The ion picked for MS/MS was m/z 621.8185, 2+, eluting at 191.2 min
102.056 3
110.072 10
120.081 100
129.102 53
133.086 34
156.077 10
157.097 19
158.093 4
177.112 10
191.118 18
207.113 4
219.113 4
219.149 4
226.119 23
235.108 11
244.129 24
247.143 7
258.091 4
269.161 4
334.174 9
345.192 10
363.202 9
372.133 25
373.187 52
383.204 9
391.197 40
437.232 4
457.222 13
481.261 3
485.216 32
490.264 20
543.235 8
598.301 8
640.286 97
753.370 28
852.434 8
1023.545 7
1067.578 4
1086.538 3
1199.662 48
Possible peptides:
  (carb)-ISFVIPC(cam)NIH 90%
Elemental formula: C56H87N15O15S
Monoisotopic mass: 1241.6227 Da
Precursor error: -0.2 ppm
Bond coverage: 9 of 9
Assigned peaks: 110.07 -> immonium H, 120.08 -> immonium F, 129.10 -> a1, 156.08 -> y1, 157.10 -> b1, 207.11 -> SF-CO internal, 219.15 -> FV-CO internal, 226.12 -> b2-H2O, 235.11 -> SF internal, 244.13 -> b2, 247.14 -> FV internal, 258.09 -> PC(cam) internal, 269.16 -> y2, 334.17 -> SFV internal, 363.20 -> a3, 372.13 -> PC(cam)N internal, 373.19 -> b3-H2O, 383.20 -> y3, 391.20 -> b3, 485.22 -> IPC(cam)N internal, 490.26 -> b4, 543.24 -> y4, 640.29 -> y5, 753.37 -> y6, 852.43 -> y7, 1086.54 -> y9

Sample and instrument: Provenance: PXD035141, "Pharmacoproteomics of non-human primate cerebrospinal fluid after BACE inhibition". Taxon: Macaca mulatta. Sample details: material: cerebrospinal fluid. Cleaved with trypsin. MS instrument: Q Exactive | fragmentation: HCD.